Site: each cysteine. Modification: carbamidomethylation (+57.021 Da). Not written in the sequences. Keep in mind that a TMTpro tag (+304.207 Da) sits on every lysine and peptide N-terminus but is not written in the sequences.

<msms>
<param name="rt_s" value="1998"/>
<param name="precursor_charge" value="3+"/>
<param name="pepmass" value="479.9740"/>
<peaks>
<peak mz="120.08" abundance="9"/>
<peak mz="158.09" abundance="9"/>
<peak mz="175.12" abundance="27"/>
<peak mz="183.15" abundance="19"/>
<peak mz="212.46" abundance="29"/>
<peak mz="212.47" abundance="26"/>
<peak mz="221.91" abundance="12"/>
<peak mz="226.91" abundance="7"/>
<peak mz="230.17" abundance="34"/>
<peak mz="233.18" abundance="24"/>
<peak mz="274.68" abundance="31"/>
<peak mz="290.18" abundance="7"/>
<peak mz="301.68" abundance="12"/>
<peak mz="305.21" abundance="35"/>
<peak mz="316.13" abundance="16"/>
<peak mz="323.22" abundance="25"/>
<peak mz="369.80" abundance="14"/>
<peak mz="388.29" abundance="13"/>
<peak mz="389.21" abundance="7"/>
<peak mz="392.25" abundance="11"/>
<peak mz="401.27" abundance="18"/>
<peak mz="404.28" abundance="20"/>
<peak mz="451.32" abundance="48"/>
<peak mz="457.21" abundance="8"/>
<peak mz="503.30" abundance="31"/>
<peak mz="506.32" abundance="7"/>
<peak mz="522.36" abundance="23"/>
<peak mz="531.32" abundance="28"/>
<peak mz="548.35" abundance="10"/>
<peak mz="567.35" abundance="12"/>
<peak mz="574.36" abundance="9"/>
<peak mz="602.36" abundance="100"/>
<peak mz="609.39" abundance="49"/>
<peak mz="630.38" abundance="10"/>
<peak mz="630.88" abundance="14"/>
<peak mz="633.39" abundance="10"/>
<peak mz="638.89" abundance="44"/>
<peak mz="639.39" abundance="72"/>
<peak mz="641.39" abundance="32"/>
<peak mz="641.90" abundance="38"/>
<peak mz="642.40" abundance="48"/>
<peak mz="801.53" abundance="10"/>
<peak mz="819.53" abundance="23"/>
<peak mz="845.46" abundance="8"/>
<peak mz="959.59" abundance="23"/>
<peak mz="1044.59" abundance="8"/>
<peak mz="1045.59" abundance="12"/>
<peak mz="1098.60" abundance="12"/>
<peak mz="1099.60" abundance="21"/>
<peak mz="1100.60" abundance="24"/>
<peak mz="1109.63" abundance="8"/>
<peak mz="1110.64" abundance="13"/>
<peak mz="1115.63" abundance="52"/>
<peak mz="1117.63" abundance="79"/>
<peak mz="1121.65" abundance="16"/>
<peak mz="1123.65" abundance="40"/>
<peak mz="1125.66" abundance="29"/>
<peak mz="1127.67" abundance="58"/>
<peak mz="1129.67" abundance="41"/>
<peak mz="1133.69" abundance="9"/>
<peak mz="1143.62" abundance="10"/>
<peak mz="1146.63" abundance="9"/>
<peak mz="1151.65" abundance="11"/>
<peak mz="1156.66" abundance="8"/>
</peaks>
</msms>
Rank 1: SRAPISAK
Posterior probability: 99%
Could also be: none found
Calculated monoisotopic mass: 1436.8960 Da | Mass error: +2.9 ppm | Matched intensity: 24% | Cleavages seen: 6 of 7 | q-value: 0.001
What each peak is: 274.68 b2^2, 301.68 b3-NH3^2, 305.21 whole tag, 392.25 b1, 451.32 y1, 522.36 y2, 531.32 b2-NH3, 548.35 b2, 602.36 b3-NH3, 609.39 y3, 819.53 y5

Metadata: Sample organism: Mus musculus. Conditions of this sample: run type: fraction series; material: leukemia cells from xenograft; health: CRLF2-rearranged Ph-like B-cell acute lymphoblastic leukemia; treatment: ruxolitinib in vivo; extract: TiO2 phosphopeptide enrichment; mixed channels: ruxolitinib 0, 3, 7, 28, 56 days in two xenograft models; fraction: 14. Protease: trypsin. Mass spectrometer: Q Exactive HF. Fragmentation method: HCD.